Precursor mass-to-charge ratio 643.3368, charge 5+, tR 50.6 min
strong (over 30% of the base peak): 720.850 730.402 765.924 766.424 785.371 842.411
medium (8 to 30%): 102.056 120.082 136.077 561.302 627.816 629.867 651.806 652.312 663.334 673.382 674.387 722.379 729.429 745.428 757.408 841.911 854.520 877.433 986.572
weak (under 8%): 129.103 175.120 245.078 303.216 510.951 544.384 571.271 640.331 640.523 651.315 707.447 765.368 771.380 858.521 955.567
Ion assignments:
- 175.120: y1 +R
- 303.216: y2 +K
- 561.302: y4 +EE
- 674.387: y5 +L
- 745.428: y6 +A
- 858.521: y7 +L
- 986.572: y9 +GA
- 629.867: y12++ +SGK
- 673.382: y13++ +S
- 730.402: y14++ +N
- 765.924: y15++ +A
- 510.951: y15+++
- 571.271: b9++
- 627.816: b10++ +L
- 663.334: b11++ +A
- 720.850: b12++ +D
- 785.371: b13++ +E
- 841.911: b14++ +I
- 877.433: b15++ +A
- 652.312: b17+++ +NS
- 757.408: y15-NH3++
- 245.078: int(DE)
- 102.056: imm(E)
- 766.424: y15++ isotope
- 842.411: b14++ isotope
Putative peptide: RQAQQERDELADEIANSSGKGALALEEKR
Match confidence: confident
Elemental formula: C131H222N44O50 | Precursor mass error: +9.2 ppm | Intensity explained: 80% | Backbone bonds with an ion: 16 of 28 | Protein match: Myosin-9 (MYH9, P35579) | Protein positions: 1697-1725 | Protein's organism: Homo sapiens | Order not shown by the fragments: R1-E9, S18-K20, G21-A22

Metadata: Organism(s): Homo sapiens. Conditions of this sample: extract: whole proteome; method: triplex SILAC (light/medium/heavy), basic reversed-phase fractionation, Q Exactive; silac mix: light DMSO, medium lenalidomide 1 uM, heavy lenalidomide 10 uM; fraction: 18. The digest was prepared with trypsin. The spectra were recorded with HCD fragmentation.